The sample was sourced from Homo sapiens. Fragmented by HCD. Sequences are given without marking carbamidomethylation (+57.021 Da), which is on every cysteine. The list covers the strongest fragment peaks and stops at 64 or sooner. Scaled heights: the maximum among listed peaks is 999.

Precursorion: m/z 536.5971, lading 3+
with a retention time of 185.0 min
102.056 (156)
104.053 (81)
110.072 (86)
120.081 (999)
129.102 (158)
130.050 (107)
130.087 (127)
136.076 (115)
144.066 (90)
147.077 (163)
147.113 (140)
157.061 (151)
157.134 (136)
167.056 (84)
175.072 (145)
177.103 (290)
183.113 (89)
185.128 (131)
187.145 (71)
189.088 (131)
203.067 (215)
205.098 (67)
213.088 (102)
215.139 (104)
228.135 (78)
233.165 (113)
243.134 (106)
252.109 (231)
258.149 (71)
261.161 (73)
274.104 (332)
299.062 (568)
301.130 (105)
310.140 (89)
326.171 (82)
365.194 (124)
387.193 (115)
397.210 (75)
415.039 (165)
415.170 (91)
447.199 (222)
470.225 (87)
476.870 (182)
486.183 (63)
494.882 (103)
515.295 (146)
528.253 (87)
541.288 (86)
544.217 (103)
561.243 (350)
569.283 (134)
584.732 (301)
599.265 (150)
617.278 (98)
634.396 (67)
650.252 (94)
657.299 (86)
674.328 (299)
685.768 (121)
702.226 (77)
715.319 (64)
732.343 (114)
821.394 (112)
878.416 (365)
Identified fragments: y1 +Q 147.077 | y2 +Y 310.140 | y3 +H 447.199 | y4 +N 561.243 | y5 +L 674.328 | y6 +F 821.394 | y7 +G 878.416 | b2 +SD 203.067 | b3 +A 274.104 | b6 +LET 617.278 | y1-NH3 130.050 | y4-NH3 544.217 | y5-NH3 657.299 | b6-H2O 599.265 | a2 175.072 | AL-CO internal 157.134 | GF-CO internal 177.103 | AL internal 185.128 | TL-CO internal 187.145 | GF internal 205.098 | TL internal 215.139 | LN internal 228.135 | FL-CO internal 233.165 | LE internal 243.134 | NH internal 252.109 | FL internal 261.161 | HY internal 301.130 | LNH internal 365.194 | NHY internal 415.170 | LNHY internal 528.253 | Imm-E 102.056 | Imm-H 110.072 | Imm-F 120.081 | Imm-Y 136.076
Call: SDALETLGFLNHYQ 99%
Elemental formula: C72H106N18O24
Calculated mass: 1606.7627 Da
Protein: Heterogeneous nuclear ribonucleoprotein L (HNRNPL, P14866)
Position in protein: 553-566
Species: Homo sapiens
Precursor neutral mass: 1606.769 Da